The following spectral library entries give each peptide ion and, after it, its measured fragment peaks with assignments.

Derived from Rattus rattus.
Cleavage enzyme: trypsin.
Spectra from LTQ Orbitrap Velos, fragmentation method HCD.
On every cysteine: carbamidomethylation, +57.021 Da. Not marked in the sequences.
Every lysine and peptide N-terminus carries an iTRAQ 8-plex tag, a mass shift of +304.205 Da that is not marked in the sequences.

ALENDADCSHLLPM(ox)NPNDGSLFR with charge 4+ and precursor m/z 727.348
212.103 | 65 [internal NP]
245.095 | 128 [internal PM(ox)]
272.172 | 75
327.130 | 57 [internal PND]
331.144 | 54
359.139 | 248 [internal PM(ox)N]
376.247 | 140 [b1]
424.225 | 61
429.089 | 65
444.222 | 68 [y8-H2O 2+]
444.716 | 98 [y8-NH3 2+]
445.120 | 825
453.227 | 579 [y8 2+]
489.331 | 118 [b2]
493.222 | 72
579.324 | 293 [y5]
618.374 | 111 [b3]
623.781 | 67 [y11-NH3 2+]
632.293 | 134 [y11 2+]
694.352 | 246 [y6]
700.319 | 82 [b10-H2O 2+]
707.341 | 68
707.594 | 57
709.318 | 298 [b10 2+]
719.086 | 58
723.095 | 53 [precursor-NH3 4+]
723.342 | 109 [precursor-NH3 4+ M+1]
723.592 | 82 [precursor-NH3 4+ M+2]
765.860 | 552 [b11 2+]
791.372 | 53 [y7-NH3]
808.396 | 249 [y7]
813.893 | 90
819.367 | 61
822.402 | 999 [b12 2+]
847.443 | 93 [b5]
888.424 | 91 [y8-NH3]
905.447 | 387 [y8]
944.445 | 209 [b14 2+]
1001.468 | 304 [b15 2+]
1019.489 | 100 [y9]
Est. probability: 99%

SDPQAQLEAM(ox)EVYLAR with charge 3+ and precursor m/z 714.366
101.071 | 80 [imm Q]
102.055 | 42 [imm E]
136.076 | 77 [imm Y]
138.055 | 41
141.094 | 37
145.108 | 39
158.092 | 35 [y1-NH3]
175.119 | 196 [y1]
200.103 | 65 [internal QA]
201.184 | 82
203.184 | 55
219.194 | 45
226.118 | 179 [internal PQ]
229.132 | 36 [y2-NH3]
243.134 | 40 [internal LE]
246.156 | 74 [y2]
284.124 | 42
297.156 | 35 [internal PQA]
311.178 | 86
359.240 | 49 [y3]
366.694 | 50
374.230 | 56
392.241 | 98 [b1]
402.212 | 59
429.088 | 42
445.120 | 262
451.314 | 65
489.258 | 88 [b2-H2O]
507.268 | 999 [b2]
522.304 | 117 [y4]
604.320 | 45 [b3]
621.371 | 103 [y5]
732.380 | 175 [b4]
750.415 | 74 [y6]
803.415 | 54 [b5]
833.451 | 67 [y7-CH4SO]
904.487 | 128 [y8-CH4SO]
931.474 | 80 [b6]
1033.533 | 99 [y9-CH4SO]
1146.615 | 37 [y10-CH4SO]
Est. probability: 99%